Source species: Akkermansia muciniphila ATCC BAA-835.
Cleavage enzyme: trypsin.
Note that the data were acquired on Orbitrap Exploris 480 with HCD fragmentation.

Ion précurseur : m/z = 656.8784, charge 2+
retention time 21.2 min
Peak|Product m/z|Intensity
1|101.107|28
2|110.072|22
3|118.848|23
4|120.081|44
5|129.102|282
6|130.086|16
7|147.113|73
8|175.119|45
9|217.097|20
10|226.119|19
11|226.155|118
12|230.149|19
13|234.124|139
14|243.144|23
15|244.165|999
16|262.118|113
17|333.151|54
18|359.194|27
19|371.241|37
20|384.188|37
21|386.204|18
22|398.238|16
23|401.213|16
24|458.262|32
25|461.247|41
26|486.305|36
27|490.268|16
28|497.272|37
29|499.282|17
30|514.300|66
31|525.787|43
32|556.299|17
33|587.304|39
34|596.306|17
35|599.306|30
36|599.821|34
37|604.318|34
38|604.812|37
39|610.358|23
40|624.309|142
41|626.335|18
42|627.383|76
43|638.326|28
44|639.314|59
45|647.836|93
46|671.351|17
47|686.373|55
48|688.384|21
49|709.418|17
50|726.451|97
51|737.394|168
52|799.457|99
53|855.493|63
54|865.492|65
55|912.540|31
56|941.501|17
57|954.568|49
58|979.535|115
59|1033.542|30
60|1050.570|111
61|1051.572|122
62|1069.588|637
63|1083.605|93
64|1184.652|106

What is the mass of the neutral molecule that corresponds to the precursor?
First m/z − 1.00728, then × 2: 1311.742 Da.

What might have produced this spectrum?
KTGNILVEVDPK, probability 99%

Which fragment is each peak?
244.165,y2
1069.588,b10
129.102,y1-18
1051.572,b10-18
226.155,y2-18
1184.652,y11
799.457,y7
726.451,b7
1083.605,y10
627.383,b6
147.113,y1
514.300,b5
855.493,b8
686.373,y6
954.568,b9
587.304,y5
497.272,b5-17
384.188,b4-17
486.305,a5
458.262,y4
912.540,y8
101.107,a1
359.194,y3
610.358,b6-17
230.149,b2
386.204,TGNI internal
709.418,b7-17
130.086,y1-17
398.238,GNIL internal
401.213,b4
Likely co-fragmented peptide: NFANKLYNATR/2 at m/z 656.34, with y1 175.119, b2 262.118, y4 461.247, y5 624.309, y6 737.394, y7 865.492, y8 979.535, y9 1050.570